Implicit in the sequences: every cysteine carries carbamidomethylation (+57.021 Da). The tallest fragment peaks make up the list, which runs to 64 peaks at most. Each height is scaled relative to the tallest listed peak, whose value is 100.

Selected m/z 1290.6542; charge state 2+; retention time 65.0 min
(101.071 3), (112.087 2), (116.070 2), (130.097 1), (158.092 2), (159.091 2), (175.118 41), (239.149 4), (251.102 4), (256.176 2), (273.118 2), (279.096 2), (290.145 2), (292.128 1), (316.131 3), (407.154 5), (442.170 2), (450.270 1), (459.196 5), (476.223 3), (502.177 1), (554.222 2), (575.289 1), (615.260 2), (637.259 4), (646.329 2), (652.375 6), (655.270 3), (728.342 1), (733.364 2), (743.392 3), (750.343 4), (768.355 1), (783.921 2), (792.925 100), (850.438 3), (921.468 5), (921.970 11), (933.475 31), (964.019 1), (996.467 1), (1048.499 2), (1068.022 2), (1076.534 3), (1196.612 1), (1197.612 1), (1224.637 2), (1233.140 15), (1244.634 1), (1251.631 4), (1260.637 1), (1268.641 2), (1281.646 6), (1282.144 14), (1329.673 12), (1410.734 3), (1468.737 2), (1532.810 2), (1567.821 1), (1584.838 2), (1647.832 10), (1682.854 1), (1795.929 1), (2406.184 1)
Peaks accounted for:
* 175.118 = y1
* 290.145 = y2
* 476.223 = y3
* 575.289 = y4
* 646.329 = y5
* 733.364 = y6
* 933.475 = y8
* 1048.499 = y9
* 1329.673 = y12
* 743.392 = y13++
* 1584.838 = y14
* 792.925 = y14++
* 850.438 = y15++
* 1233.140 = y21++
* 279.096 = b2
* 407.154 = b3
* 554.222 = b4
* 655.270 = b5
* 768.355 = b6
* 996.467 = b8
* 1251.631 = b10
* 1532.810 = b13
* 1647.832 = b14
* 2406.184 = b21
* 158.092 = y1-NH3
* 273.118 = y2-NH3
* 459.196 = y3-NH3
* 1468.737 = y13-NH3
* 1567.821 = y14-NH3
* 783.921 = y14-H2O++
* 1682.854 = y15-NH3
* 1795.929 = y16-NH3
* 1224.637 = y21-NH3++
* 637.259 = b5-H2O
* 750.343 = b6-H2O
* 251.102 = a2
* 1281.646 = prec-H2O++
* 1282.144 = prec-NH3++
* 256.176 = internal-VR
* 292.128 = internal-YQ
* 101.071 = immonium Q
* 112.087 = immonium R-NH3
* 159.091 = immonium W
Best match: DYQFTILDVRPALDSLSAVWDR (high)
Mods: none | Calculated mass: 2579.3020 Da | Matched intensity: 85% | Cleavages seen: 18 of 21 | Source protein: Holocytochrome c-type synthase (HCCS, P53701) | Organism: Homo sapiens | Measured neutral mass: 2579.294 Da | Stretches of unproven order: P11-L13, S15-L16

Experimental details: The biological source of the sample is Homo sapiens. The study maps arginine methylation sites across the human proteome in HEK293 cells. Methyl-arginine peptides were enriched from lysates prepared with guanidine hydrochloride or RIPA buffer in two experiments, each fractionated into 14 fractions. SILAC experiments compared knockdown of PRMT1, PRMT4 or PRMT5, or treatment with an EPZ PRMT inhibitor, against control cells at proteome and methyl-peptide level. Sample details: strain: HEK293; material: cells; extract: total proteome; method: SILAC labelling; fraction: 07. Digestion protease: trypsin. Which fragmentation method? HCD.